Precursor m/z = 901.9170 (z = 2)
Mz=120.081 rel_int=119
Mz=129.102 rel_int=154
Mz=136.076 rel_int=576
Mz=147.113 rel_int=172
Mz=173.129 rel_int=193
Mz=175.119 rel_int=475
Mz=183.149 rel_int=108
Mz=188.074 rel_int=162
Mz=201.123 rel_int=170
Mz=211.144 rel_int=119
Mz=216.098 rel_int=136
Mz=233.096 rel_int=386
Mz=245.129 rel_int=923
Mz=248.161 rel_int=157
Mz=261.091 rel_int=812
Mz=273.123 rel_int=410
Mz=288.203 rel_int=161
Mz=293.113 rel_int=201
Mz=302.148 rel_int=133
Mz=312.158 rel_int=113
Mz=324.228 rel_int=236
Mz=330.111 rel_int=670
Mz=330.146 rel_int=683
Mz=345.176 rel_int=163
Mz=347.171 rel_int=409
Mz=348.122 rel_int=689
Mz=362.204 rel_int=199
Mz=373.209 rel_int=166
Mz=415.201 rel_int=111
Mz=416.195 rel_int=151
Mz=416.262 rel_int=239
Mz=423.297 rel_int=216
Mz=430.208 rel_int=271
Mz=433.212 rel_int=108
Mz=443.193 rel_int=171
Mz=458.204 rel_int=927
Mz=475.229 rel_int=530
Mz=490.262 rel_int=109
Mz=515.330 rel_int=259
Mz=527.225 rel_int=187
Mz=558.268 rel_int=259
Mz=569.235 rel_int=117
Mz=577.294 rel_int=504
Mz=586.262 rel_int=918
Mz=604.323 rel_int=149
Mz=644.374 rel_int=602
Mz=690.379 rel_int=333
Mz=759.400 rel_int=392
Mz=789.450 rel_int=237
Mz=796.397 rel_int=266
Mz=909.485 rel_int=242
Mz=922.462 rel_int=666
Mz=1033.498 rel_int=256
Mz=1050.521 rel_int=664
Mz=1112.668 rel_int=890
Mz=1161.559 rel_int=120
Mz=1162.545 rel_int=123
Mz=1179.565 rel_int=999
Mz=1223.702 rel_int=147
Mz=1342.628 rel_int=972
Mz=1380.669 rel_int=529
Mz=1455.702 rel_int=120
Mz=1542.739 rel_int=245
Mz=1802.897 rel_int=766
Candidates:
- MESLYEQYDEVQLR, probability 0.99
Modified residues: none
Bond coverage: 12 of 13
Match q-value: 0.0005
Order not fixed by the main ion series: M1-E2
Peaks accounted for:
Mz=120.081 rel_int=119 assignment=?
Mz=129.102 rel_int=154 assignment=?
Mz=136.076 rel_int=576 assignment=imm(Y)
Mz=147.113 rel_int=172 assignment=?
Mz=173.129 rel_int=193 assignment=int(SL-CO)
Mz=175.119 rel_int=475 assignment=y1
Mz=183.149 rel_int=108 assignment=?
Mz=188.074 rel_int=162 assignment=?
Mz=201.123 rel_int=170 assignment=int(SL)
Mz=211.144 rel_int=119 assignment=?
Mz=216.098 rel_int=136 assignment=?
Mz=233.096 rel_int=386 assignment=a2
Mz=245.129 rel_int=923 assignment=?
Mz=248.161 rel_int=157 assignment=?
Mz=261.091 rel_int=812 assignment=b2
Mz=273.123 rel_int=410 assignment=?
Mz=288.203 rel_int=161 assignment=y2
Mz=293.113 rel_int=201 assignment=int(YE)
Mz=302.148 rel_int=133 assignment=?
Mz=312.158 rel_int=113 assignment=?
Mz=324.228 rel_int=236 assignment=?
Mz=330.111 rel_int=670 assignment=b3-H2O
Mz=330.146 rel_int=683 assignment=?
Mz=345.176 rel_int=163 assignment=?
Mz=347.171 rel_int=409 assignment=?
Mz=348.122 rel_int=689 assignment=b3
Mz=362.204 rel_int=199 assignment=?
Mz=373.209 rel_int=166 assignment=?
Mz=415.201 rel_int=111 assignment=?
Mz=416.195 rel_int=151 assignment=?
Mz=416.262 rel_int=239 assignment=y3
Mz=423.297 rel_int=216 assignment=?
Mz=430.208 rel_int=271 assignment=?
Mz=433.212 rel_int=108 assignment=?
Mz=443.193 rel_int=171 assignment=b4-H2O
Mz=458.204 rel_int=927 assignment=?
Mz=475.229 rel_int=530 assignment=?
Mz=490.262 rel_int=109 assignment=?
Mz=515.330 rel_int=259 assignment=y4
Mz=527.225 rel_int=187 assignment=?
Mz=558.268 rel_int=259 assignment=?
Mz=569.235 rel_int=117 assignment=?
Mz=577.294 rel_int=504 assignment=?
Mz=586.262 rel_int=918 assignment=?
Mz=604.323 rel_int=149 assignment=?
Mz=644.374 rel_int=602 assignment=y5
Mz=690.379 rel_int=333 assignment=?
Mz=759.400 rel_int=392 assignment=y6
Mz=789.450 rel_int=237 assignment=?
Mz=796.397 rel_int=266 assignment=?
Mz=909.485 rel_int=242 assignment=?
Mz=922.462 rel_int=666 assignment=y7
Mz=1033.498 rel_int=256 assignment=y8-NH3
Mz=1050.521 rel_int=664 assignment=y8
Mz=1112.668 rel_int=890 assignment=?
Mz=1161.559 rel_int=120 assignment=y9-H2O
Mz=1162.545 rel_int=123 assignment=y9-NH3
Mz=1179.565 rel_int=999 assignment=y9
Mz=1223.702 rel_int=147 assignment=?
Mz=1342.628 rel_int=972 assignment=y10
Mz=1380.669 rel_int=529 assignment=?
Mz=1455.702 rel_int=120 assignment=y11
Mz=1542.739 rel_int=245 assignment=y12
Mz=1802.897 rel_int=766 assignment=?

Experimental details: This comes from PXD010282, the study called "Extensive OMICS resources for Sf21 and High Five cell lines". Species listed for the study: Spodoptera frugiperda and Trichoplusia ni. Sample conditions: strain: Sf21; material: cells; extract: tryptic peptides, high pH reversed-phase prefractionated; method: MaxQuant Andromeda peak list, HCD FTMS. Enzyme used for proteolysis: trypsin. Note that fragments of known charge are reported as if singly charged.